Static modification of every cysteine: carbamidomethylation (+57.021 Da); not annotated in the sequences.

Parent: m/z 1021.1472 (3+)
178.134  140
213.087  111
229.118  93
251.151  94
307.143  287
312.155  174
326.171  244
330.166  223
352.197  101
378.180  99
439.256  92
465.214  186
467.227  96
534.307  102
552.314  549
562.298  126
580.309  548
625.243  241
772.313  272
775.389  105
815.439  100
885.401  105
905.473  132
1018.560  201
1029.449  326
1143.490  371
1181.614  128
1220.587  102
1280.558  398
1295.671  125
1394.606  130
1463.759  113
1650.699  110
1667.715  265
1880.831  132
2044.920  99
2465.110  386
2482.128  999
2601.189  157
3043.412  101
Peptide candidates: {"LDTLHPDLIYNVSWNHNGSLFCSACK": "near certain"}
Modifications: only the fixed ones
Elemental formula: C135H201N37O41S2
Share of listed intensity explained: 91%
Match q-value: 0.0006
From protein: Coronin (Coro1b, G3I3Z5)
Location: 171-196
Neutral mass: 3060.420 Da
Residues whose order the peaks leave open: L1-D2, L4-H5, P6-L8, S13-W14, G18-S19, C25-K26
Fragment assignments:
ion	m/z
y_2+	307.143
y_3+	378.180
y_4+	465.214
y_5+	625.243
y_6+	772.313
y_7+	885.401
y_9+	1029.449
y_10+	1143.490
y_11+	1280.558
y_12+	1394.606
y_14+	1667.715
y_16+	1880.831
y_21+	2482.128
b_2+	229.118
b_3+	330.166
b_5+	580.309
b_8+	905.473
b_9+	1018.560
b_10+	1181.614
b_11+	1295.671
y_14-NH3+	1650.699
y_21-NH3+	2465.110
y_22-H2O+	2601.189
b_3-H2O+	312.155
b_5-H2O+	562.298
b_13-H2O+	1463.759
a_5+	552.314
internal PD	213.087
internal LH	251.151
internal PDL	326.171
internal TLH	352.197
internal PDLI	439.256
internal DTLH	467.227

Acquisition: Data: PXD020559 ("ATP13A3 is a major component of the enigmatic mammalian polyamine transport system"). Sample: Cricetulus griseus. Conditions of this sample: strain: CHO cells; material: cells; extract: membrane fraction. Peptides were generated by digestion with trypsin. For these measurements the instrument was Q Exactive HF. Processing: isotope clusters collapsed and converted to charge 1; other peaks left as measured.